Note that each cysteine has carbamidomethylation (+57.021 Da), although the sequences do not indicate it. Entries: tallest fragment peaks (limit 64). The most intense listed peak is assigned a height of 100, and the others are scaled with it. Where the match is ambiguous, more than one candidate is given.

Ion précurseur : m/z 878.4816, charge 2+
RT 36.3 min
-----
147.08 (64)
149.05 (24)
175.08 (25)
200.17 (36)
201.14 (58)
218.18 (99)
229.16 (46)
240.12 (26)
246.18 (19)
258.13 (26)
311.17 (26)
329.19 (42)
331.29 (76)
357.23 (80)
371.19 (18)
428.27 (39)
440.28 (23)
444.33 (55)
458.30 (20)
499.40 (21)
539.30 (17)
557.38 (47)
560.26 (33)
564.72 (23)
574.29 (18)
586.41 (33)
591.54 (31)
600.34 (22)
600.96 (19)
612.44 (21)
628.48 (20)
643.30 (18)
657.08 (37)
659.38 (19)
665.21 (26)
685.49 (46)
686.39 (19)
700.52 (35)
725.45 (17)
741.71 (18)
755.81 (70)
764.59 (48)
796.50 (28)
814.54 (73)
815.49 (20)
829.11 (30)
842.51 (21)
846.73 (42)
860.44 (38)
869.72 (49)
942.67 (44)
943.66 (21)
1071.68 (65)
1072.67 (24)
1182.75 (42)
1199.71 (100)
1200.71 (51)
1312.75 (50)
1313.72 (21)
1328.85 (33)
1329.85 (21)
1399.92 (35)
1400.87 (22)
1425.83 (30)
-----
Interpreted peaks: 147.08 -> y1; 200.17 -> y2-H2O; 201.14 -> a2; 218.18 -> y2; 229.16 -> b2; 329.19 -> a3; 331.29 -> y3; 357.23 -> b3; 428.27 -> b4; 444.33 -> y4; 539.30 -> b5-H2O; 557.38 -> y5 or b5; 600.34 -> b11²⁺ or y11²⁺; 628.48 -> y6; 657.08 -> b12²⁺; 665.21 -> y12²⁺; 685.49 -> y7; 686.39 -> y7+i; 700.52 -> y13²⁺; 764.59 -> y14²⁺; 796.50 -> y8-H2O or b7-H2O; 814.54 -> y8; 815.49 -> y8+i; 829.11 -> y15²⁺; 869.72 -> prec-H2O²⁺; 942.67 -> y9; 943.66 -> y9+i; 1071.68 -> y10; 1072.67 -> y10+i; 1199.71 -> y11; 1200.71 -> y11+i; 1312.75 -> b12; 1313.72 -> b12+i; 1328.85 -> y12; 1329.85 -> y12+i; 1399.92 -> y13; 1400.87 -> y13+i; 1425.83 -> b13
Top hit: VEQAEQEKEGAILLAK (99%)
Modified residues: none; Chemical formula: C76H130N20O27; Monoisotopic mass: 1754.9414 Da; Share of listed intensity explained: 70%; Species: Trypanosoma brucei; Observed mass: 1754.949 Da; Order not shown by the fragments: A11-I12

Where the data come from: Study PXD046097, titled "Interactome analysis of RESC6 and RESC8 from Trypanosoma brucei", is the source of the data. Source species: Trypanosoma brucei. Conditions of this sample: strain: procyclic form 29-13; material: mitochondrial extract; extract: streptavidin pulldown of biotinylated proteins; genotype: RESC8-TurboID, RESC14 RNAi. Protein cleavage by trypsin. Mass spectrometer: Orbitrap Fusion Lumos. Fragmentation method: HCD. Fragment tolerance: 0.5 m/z.